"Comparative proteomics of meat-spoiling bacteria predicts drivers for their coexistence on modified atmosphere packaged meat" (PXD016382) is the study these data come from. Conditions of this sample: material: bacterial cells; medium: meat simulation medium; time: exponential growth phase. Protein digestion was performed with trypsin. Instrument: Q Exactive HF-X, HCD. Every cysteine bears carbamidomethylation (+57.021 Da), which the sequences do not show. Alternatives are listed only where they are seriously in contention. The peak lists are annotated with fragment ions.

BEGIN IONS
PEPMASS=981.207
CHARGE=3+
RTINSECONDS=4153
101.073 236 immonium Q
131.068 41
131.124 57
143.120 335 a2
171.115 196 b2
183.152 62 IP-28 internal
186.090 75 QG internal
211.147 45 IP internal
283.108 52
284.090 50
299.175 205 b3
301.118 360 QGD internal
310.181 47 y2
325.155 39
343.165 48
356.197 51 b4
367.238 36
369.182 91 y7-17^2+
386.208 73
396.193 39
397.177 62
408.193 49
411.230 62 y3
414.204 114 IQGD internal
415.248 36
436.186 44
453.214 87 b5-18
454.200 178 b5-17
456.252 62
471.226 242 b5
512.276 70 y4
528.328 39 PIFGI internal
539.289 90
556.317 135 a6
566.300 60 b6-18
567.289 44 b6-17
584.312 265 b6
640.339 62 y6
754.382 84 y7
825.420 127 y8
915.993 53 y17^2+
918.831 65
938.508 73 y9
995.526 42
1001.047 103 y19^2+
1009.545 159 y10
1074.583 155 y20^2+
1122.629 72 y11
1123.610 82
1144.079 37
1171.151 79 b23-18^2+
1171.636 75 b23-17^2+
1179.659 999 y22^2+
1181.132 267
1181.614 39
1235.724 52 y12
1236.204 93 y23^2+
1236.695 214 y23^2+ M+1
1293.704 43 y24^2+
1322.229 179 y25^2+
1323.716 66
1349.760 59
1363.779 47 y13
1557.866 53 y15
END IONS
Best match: GIQGDIPIFGICLGHQLIALANGATTYK
How sure: 99%
PTMs: only the fixed ones
Chemical formula: C133H213N35O38S
Monoisotopic mass: 2940.5531 Da
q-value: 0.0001
Stretches of unproven order: G1-I2, P7-I8, G10-I11, C12-L13, G14-H15, G23-A24, Y27-K28